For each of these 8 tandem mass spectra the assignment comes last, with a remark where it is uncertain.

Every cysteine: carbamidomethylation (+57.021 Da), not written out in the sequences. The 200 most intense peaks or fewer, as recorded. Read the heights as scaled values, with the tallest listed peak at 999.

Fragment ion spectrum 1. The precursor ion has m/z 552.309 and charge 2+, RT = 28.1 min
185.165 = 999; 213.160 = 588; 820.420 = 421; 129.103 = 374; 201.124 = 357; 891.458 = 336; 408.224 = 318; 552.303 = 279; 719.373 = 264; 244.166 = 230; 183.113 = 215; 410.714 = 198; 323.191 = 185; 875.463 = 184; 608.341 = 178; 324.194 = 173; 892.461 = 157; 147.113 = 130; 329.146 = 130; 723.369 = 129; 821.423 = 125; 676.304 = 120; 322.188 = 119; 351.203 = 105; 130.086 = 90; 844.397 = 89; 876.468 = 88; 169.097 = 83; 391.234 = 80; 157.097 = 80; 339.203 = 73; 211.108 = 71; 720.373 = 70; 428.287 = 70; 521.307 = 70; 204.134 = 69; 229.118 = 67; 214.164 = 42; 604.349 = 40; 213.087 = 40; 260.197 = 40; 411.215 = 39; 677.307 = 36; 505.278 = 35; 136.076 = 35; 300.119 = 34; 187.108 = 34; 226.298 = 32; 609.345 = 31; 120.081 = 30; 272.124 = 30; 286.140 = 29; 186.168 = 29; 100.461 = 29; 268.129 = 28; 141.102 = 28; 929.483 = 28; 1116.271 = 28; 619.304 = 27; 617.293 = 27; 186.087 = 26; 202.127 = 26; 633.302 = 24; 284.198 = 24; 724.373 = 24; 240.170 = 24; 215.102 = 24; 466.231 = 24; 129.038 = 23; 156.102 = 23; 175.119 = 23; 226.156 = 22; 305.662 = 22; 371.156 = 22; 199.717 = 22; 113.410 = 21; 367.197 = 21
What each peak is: a2 185.165, b2 213.160, y8 820.420, y1-18 129.103, int SI 201.124, y9 891.458, y4 408.224, int SI-18 183.113, y8(2+) 410.714, y6 608.341, y9 M+1 892.461, y1 147.113, y7 723.369, y8 M+1 821.423, y3 351.203, y1-17 130.086, int AP 169.097, y5 521.307, y2 204.134, b2 M+1 214.164, int PD 213.087, y8(2+) M+1 411.215, int PDS 300.119, y2-17 187.108, y6 M+1 609.345, imm(F) 120.081, a2 M+1 186.168, int AP-28 141.102, int PDSIGF 617.293, int SI M+1 202.127, b3 284.198, y7 M+1 724.373, int APDS 371.156
Top hit: VIAPDSIGFGK
Match probability: 99%
Elemental formula: C51H82N12O15 | Neutral mass: 1102.603 Da | Residues whose order the peaks leave open: V1-I2

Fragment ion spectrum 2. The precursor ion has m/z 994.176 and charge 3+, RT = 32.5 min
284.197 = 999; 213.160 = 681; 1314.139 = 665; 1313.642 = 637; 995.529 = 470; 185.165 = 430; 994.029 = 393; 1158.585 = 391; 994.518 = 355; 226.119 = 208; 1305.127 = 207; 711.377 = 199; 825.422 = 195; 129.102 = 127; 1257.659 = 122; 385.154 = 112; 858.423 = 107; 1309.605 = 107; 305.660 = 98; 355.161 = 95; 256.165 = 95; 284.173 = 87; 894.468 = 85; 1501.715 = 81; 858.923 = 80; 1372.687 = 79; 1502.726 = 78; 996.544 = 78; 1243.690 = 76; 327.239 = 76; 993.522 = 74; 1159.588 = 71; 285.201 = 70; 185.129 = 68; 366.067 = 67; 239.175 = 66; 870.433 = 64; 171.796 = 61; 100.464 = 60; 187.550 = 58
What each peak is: b3 284.197, b2 213.160, y23(2+) M+1 1314.139, y23(2+) 1313.642, a2 185.165, y10 1158.585, int PQ 226.119, y23-17(2+) 1305.127, y6 711.377, y7 825.422, y1-18 129.102, y11 1257.659, int PQE 355.161, int LAA 256.165, y2 284.173, y12 1372.687, y10 M+1 1159.588, b3 M+1 285.201, int LA 185.129
Top hit: VLAAPQEESNAQKIEDVYGLNGQIEHK
Match probability: 90%
Elemental formula: C129H206N36O45 | Neutral mass: 2979.506 Da | Residues whose order the peaks leave open: V1-L2, P5-E15, Y18-L20, G22-E25, H26-K27

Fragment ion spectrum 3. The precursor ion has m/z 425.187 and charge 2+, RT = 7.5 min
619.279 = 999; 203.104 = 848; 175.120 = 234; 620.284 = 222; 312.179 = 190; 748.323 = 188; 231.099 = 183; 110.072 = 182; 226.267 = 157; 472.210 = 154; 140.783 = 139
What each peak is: y6 619.279, a2 203.104, y1 175.120, y6 M+1 620.284, y7 748.323, b2 231.099
Top hit: TEGGNSER
Match probability: 90%
Elemental formula: C31H52N12O16 | Neutral mass: 848.359 Da | Residues whose order the peaks leave open: G3-E7

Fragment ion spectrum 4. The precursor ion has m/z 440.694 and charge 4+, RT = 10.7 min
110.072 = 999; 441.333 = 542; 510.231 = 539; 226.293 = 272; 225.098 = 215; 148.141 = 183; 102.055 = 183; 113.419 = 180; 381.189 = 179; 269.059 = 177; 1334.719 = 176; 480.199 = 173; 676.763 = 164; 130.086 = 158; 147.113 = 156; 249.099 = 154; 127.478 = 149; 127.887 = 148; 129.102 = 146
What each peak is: imm(H) 110.072, b5 510.231, b2 225.098, imm(E) 102.055, b4 381.189, y1-17 130.086, y1 147.113, y1-18 129.102
Top hit: HSVGELQHMM(+15.99)AECSK
Match probability: 45%
Lower-ranked matches: HSVGELQHM(+15.99)MAECSK 40%
Positional isomers that this scan does not fully resolve.
Neutral mass: 1758.747 Da

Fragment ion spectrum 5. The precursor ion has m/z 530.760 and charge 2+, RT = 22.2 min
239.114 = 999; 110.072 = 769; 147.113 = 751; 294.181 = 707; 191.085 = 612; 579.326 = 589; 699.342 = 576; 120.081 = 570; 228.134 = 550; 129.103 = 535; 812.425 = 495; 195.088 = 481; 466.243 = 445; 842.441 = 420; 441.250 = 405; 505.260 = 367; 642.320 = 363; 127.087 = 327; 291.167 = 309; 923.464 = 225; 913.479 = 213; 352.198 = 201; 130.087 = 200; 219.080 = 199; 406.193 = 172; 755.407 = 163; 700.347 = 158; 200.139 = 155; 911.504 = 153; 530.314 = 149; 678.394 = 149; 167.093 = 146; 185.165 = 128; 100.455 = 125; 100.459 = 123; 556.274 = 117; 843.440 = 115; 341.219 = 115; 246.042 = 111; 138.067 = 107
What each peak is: y1 147.113, y2 294.181, a2 191.085, imm(F) 120.081, y1-18 129.103, y7 842.441, y3 441.250, y8 913.479, y1-17 130.087, b2 219.080, y6 755.407, b6-64 556.274, y7 M+1 843.440
Top hit: M(+15.99)ASTNVFFK
Match probability: 99%
Elemental formula: C48H73N11O14S | Neutral mass: 1059.505 Da | Residues whose order the peaks leave open: T4-V6

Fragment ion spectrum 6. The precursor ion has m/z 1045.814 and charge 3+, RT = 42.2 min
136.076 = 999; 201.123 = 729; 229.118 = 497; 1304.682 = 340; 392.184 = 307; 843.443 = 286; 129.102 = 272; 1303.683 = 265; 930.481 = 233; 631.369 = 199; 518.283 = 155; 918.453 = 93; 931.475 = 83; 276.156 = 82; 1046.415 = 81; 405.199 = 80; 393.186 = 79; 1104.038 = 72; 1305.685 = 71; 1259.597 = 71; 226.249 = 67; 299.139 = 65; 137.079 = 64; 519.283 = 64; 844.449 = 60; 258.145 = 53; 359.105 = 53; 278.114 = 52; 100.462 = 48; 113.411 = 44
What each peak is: imm(Y) 136.076, a2 201.123, b2 229.118, y11 M+1 1304.682, b3 392.184, y7 843.443, y1-18 129.102, y11 1303.683, y8 930.481, y5 631.369, y4 518.283, y2 276.156, y3 405.199, b3 M+1 393.186, y11 M+2 1305.685, imm(Y) M+1 137.079, y4 M+1 519.283, y7 M+1 844.449, y2-18 258.145, int YN 278.114
Top hit: DIYYNNM(+15.99)EEICGGEKPYLSPDILEEK
Match probability: 90%
Elemental formula: C137H207N31O49S2 | Neutral mass: 3134.420 Da | Residues whose order the peaks leave open: D1-I2, Y4-K15, P16-L18, P20-D21, E25-K26

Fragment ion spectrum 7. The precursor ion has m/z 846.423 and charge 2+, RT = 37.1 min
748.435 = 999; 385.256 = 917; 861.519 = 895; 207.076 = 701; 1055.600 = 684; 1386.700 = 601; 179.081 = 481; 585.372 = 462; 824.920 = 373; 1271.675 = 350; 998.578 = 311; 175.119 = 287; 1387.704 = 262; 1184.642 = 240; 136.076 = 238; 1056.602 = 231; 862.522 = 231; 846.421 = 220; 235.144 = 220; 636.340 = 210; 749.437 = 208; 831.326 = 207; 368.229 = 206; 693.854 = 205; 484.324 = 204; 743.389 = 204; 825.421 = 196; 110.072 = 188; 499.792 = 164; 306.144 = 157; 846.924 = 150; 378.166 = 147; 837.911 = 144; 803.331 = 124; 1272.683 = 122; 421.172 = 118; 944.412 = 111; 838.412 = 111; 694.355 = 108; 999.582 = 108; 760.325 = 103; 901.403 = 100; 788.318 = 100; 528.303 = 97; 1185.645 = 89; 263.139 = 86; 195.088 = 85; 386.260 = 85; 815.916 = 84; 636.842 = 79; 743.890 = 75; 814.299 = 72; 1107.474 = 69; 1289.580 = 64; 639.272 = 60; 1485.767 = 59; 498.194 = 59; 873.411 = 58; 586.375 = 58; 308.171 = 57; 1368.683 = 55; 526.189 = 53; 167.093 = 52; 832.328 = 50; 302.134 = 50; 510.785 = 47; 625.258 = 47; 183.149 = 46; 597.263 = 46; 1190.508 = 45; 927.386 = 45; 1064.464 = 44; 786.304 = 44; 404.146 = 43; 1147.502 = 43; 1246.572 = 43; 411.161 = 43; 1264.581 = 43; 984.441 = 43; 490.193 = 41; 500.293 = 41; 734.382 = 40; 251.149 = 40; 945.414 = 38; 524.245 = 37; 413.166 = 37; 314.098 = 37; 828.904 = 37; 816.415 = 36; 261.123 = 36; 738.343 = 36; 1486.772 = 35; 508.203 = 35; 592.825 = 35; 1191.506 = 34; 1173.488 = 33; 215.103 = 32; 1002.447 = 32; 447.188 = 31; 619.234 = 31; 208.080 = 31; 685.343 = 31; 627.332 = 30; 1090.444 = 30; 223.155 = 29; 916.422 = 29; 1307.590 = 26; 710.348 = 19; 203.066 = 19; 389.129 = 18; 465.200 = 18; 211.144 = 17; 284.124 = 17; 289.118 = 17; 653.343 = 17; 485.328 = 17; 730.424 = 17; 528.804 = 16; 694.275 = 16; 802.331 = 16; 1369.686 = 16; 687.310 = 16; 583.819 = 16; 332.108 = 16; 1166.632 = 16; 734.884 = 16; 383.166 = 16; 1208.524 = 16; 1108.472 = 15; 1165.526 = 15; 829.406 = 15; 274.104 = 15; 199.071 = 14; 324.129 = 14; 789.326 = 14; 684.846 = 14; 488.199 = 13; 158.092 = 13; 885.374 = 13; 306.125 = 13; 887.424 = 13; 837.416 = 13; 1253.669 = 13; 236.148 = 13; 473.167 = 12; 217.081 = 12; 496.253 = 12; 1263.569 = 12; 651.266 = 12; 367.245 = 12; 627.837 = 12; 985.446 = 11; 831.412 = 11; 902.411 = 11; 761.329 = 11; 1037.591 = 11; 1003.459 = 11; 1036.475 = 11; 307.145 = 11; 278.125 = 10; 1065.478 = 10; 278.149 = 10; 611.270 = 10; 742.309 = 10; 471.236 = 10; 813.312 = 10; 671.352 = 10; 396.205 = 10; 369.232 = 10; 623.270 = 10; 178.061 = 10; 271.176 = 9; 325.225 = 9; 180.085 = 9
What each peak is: y6 748.435, y3 385.256, y7 861.519, y5 585.372, y1 175.119, imm(Y) 136.076, y7 M+1 862.522, parent(2+) 846.421, y6 M+1 749.437, b8 831.326, y3-17 368.229, y4 484.324, imm(H) 110.072, parent(2+) M+1 846.924, parent-17(2+) 837.911, a8 803.331, int FADS 421.172, b9 944.412, parent-17(2+) M+1 838.412, y3 M+1 386.260, b10 1107.474, b12-18 1289.580, y5 M+1 586.375, b8 M+1 832.328, b11-18 1190.508, b4 411.161, b9 M+1 945.414, b11-18 M+1 1191.506, a9 916.422, b12 1307.590, y4 M+1 485.328, y6-18 730.424, a4 383.166, b11 1208.524, b10 M+1 1108.472, int ADS 274.104, y1-17 158.092, parent-18(2+) 837.416, y3-18 367.245, b8-18 813.312, y3-17 M+1 369.232
Top hit: GDHTFADSIYTVLPR
Match probability: 70%
Lower-ranked matches: GDHTFADSYITVLPR 5%
The peaks leave doubt about the order of one residue pair.
Neutral mass: 1690.831 Da

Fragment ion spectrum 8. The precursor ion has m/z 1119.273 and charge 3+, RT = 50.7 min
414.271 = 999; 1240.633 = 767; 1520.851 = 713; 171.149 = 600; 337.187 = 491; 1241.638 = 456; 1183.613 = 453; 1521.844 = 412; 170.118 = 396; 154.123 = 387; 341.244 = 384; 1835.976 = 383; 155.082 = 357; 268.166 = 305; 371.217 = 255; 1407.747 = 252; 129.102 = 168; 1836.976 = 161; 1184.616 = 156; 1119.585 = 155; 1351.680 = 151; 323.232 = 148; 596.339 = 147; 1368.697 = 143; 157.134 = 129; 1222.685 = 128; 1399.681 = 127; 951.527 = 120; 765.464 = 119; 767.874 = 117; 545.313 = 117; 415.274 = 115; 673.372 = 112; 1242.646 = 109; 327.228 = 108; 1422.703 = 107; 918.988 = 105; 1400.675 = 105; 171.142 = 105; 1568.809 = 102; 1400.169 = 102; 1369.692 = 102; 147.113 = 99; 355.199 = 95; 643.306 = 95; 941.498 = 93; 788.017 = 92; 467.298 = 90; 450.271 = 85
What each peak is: y4 414.271, y12 1240.633, b18 1520.851, y6(2+) 337.187, y12 M+1 1241.638, y11 1183.613, b18 M+1 1521.844, y18 1835.976, int GP 155.082, int LPG 268.166, b17 1407.747, y1-18 129.102, y18 M+1 1836.976, y11 M+1 1184.616, y13-17 1351.680, int PGISIQ 596.339, y13 1368.697, b14 1222.685, y5 545.313, y4 M+1 415.274, y6 673.372, y12 M+2 1242.646, y15 1568.809, y13 M+1 1369.692, y1 147.113, int PGIS 355.199, b8 643.306, b11 941.498
Top hit: GSLGAAGELKGPAIGGALPGISIQGPEGNLQMPGIK
Match probability: 90%
Elemental formula: C147H247N41O46S | Neutral mass: 3354.797 Da | Residues whose order the peaks leave open: G1-E8, L9-G11, P12-I14, G15-A17, P19-I21, S22-I23, P26-L30, P33-I35

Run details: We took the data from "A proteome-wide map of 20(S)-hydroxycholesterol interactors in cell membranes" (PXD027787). The material is from Mus musculus. Proteolysis: trypsin. The fragments were produced by HCD.